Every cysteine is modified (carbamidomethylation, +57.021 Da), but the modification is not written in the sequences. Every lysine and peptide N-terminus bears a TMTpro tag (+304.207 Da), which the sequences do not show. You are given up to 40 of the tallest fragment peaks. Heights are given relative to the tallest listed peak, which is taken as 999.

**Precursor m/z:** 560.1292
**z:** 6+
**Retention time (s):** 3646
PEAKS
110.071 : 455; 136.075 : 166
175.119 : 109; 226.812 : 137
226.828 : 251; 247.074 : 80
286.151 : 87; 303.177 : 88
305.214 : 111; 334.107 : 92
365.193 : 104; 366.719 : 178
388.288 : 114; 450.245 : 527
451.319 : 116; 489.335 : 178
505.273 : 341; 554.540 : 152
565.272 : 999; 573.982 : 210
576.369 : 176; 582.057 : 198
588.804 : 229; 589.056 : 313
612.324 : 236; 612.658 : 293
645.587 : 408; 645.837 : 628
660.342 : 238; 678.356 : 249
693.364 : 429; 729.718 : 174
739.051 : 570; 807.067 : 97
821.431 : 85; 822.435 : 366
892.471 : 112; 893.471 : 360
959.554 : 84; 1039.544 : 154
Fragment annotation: y1 +R = 175.119, y2 +Q = 303.177, y3 +F = 450.245, y4 +D = 565.272, y5 +L = 678.356, b4 2+ = 366.719, b7 2+ +YGG = 505.273, b10 3+ +YKD = 573.982, b11 3+ +D = 612.324, b13 3+ +SG = 660.342, b14 2+ +V = 1039.544, b14 3+ = 693.364, b15 3+ +H = 739.051, b17 3+ +HL = 822.435, b19 3+ +NV = 893.471, y2-NH3 = 286.151, int(HLN) = 365.193, H immonium = 110.071, Y immonium = 136.075, whole tag = 305.214, b11 3+ isotope = 612.658
Possible identities:
* VRGDYGGYKDDSGVHHLNVLDFQR (confident)
Intensity explained: 63% | Cleavages seen: 13 of 23 | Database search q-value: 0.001 | Precursor neutral mass: 3354.732 Da

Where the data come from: The sample was digested using trypsin. The experiment used Orbitrap Fusion Lumos as its mass spectrometer.